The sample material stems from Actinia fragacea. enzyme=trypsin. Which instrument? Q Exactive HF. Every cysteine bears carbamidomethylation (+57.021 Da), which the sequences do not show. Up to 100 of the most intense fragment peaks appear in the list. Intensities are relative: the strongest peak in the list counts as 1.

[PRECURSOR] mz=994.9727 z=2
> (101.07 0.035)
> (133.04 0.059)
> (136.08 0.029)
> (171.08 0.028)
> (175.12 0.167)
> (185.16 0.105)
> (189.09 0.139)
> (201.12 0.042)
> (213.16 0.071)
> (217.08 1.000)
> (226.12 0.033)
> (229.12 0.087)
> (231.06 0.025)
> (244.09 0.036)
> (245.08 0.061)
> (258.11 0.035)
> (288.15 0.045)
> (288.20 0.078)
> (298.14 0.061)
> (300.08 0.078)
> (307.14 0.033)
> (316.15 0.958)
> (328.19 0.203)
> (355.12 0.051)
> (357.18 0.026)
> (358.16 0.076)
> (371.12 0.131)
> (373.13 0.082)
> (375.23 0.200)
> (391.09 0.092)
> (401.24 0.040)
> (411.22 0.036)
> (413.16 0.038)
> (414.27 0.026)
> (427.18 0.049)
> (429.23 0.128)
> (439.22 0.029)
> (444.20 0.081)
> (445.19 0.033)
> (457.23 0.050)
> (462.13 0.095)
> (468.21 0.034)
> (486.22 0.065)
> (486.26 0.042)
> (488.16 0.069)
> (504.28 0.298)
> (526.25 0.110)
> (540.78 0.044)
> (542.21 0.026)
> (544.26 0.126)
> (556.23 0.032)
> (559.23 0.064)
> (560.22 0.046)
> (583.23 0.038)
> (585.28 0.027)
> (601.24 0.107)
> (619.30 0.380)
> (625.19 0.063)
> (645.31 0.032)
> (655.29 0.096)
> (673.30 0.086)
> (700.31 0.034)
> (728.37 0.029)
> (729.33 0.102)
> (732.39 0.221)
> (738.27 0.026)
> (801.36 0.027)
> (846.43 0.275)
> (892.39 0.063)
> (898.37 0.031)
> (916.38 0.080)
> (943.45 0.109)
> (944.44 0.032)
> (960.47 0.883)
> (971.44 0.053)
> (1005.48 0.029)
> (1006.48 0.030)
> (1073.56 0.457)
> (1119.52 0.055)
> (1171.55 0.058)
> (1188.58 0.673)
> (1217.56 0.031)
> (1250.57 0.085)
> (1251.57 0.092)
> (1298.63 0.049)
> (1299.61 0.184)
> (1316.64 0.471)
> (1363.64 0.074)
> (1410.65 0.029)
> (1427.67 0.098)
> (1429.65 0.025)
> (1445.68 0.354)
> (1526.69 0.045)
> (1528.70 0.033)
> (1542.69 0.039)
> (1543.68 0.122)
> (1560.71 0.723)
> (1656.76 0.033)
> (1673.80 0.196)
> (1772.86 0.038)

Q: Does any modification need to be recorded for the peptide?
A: No, nothing to report.

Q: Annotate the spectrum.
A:
175.12,y1
288.20,y2
375.23,y3
504.28,y4
619.30,y5
732.39,y6
846.43,y7
960.47,y8
1073.56,y9
1188.58,y10
1316.64,y11
1445.68,y12
1560.71,y13
1673.80,y14
1772.86,y15
217.08,b2
316.15,b3
429.23,b4
544.26,b5
673.30,b6
801.36,b7
916.38,b8
486.26,y4-H2O
943.45,y8-NH3
1171.55,y10-NH3
1298.63,y11-H2O
1299.61,y11-NH3
1427.67,y12-H2O
1542.69,y13-H2O
1543.68,y13-NH3
1656.76,y14-NH3
298.14,b3-H2O
411.22,b4-H2O
526.25,b5-H2O
655.29,b6-H2O
898.37,b8-H2O
189.09,a2
288.15,a3
401.24,a4
645.31,a6
185.16,int(VL-CO)
201.12,int(SL)
213.16,int(VL)
229.12,int(EV)
244.09,int(QD)
245.08,int(DE)
258.11,int(EQ)
328.19,int(VLD)
355.12,int(DEQ-H2O)
357.18,int(QDI)
358.16,int(LDE)
373.13,int(DEQ)
445.19,int(LDES)
457.23,int(EVLD)
486.22,int(LDEQ)
488.16,int(DEQD)
101.07,imm(Q)

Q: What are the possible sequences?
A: SEVLDEQDINNLDESLR
Match probability: 99%
Lower-ranked matches: none in contention

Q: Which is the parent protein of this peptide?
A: Gelsolin-like protein 1 (LOC116300251, A0A6P8IEX9, Actinia tenebrosa), residues 238 to 254.

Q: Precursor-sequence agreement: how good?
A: Using the theoretical m/z of 994.9740, one obtains an error of -1.3 ppm.

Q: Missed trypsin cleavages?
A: The peptide contains none.

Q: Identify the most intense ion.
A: The m/z 217.08 peak is b2, meaning the first 2 residues (SE), charge 1+.